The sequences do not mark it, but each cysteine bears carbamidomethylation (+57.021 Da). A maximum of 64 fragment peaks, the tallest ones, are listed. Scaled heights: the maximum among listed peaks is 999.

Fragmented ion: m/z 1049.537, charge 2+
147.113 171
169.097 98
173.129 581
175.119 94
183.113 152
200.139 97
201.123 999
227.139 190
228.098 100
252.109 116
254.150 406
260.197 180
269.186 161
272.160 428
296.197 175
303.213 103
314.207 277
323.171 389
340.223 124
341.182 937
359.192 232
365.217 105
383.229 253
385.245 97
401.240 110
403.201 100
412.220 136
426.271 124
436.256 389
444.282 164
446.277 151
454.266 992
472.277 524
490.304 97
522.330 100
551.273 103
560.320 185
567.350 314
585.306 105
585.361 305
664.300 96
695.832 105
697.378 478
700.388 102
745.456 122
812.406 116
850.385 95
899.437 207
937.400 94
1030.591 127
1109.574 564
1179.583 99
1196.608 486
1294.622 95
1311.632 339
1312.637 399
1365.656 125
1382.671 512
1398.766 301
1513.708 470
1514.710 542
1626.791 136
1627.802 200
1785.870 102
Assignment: SLISALMADSPLSDHNWLK
How sure: very high
Backbone bonds with an ion: 16 of 18
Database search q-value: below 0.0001
From protein: Bisucaberin biosynthesis protein C (bibC, B6EP94)
Taxon: Aliivibrio salmonicida
Neutral mass: 2097.059 Da
Order not fixed by the main ion series: S1-L2, P11-L12
What each peak is: y1 147.113, a2 173.129, b2-H2O 183.113, b2 201.123, internal HN 252.109, internal ISA-H2O 254.150, y2 260.197, internal ISA 272.160, b3-H2O 296.197, b3 314.207, b4-H2O 383.229, internal LISA 385.245, b4 401.240, internal SALM 403.201, a5 444.282, y3 446.277, b5-H2O 454.266, b5 472.277, internal HNWL 551.273, y4 560.320, b6-H2O 567.350, b6 585.361, y5 697.378, y6 812.406, y7 899.437, y9 1109.574, y10-NH3 1179.583, y10 1196.608, y11 1311.632, y11 iso1 1312.637, y12-NH3 1365.656, y12 1382.671, y13 1513.708, y13 iso1 1514.710, y14 1626.791, y14 iso1 1627.802

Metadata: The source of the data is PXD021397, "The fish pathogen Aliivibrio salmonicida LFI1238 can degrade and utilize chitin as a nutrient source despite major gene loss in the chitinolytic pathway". The sample was obtained from Aliivibrio salmonicida LFI1238. Protease: trypsin. Which instrument and fragmentation? Q Exactive and HCD.